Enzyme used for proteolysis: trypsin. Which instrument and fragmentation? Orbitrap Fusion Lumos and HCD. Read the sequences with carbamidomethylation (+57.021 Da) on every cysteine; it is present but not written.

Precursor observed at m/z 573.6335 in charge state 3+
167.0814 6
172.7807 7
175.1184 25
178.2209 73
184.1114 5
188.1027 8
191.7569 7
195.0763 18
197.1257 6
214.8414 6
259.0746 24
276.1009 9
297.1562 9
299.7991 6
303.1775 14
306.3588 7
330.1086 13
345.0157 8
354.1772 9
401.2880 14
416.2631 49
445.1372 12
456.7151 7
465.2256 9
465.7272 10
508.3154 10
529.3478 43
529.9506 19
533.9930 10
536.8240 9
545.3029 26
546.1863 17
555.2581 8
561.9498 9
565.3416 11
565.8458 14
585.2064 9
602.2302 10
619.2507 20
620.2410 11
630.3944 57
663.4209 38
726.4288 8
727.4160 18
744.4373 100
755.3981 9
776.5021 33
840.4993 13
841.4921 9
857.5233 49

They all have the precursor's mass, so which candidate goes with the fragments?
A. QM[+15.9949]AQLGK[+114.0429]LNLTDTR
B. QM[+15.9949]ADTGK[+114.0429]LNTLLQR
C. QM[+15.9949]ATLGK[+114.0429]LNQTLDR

B, that is, QM[+15.9949]ADTGK[+114.0429]LNTLLQR.

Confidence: near certain, 99%
Ions assigned: y1 = 175.12 | b2-NH3 = 259.07 | b2 = 276.10 | y2 = 303.18 | b3-NH3 = 330.11 | y3 = 416.26 | b4-NH3 = 445.14 | y4 = 529.35 | b5-NH3 = 546.19 | b6-H2O = 602.23 | b6 = 620.24 | y5 = 630.39 | y6-H2O = 726.43 | y6-NH3 = 727.42 | y6 = 744.44 | y7-NH3 = 840.50 | y7 = 857.52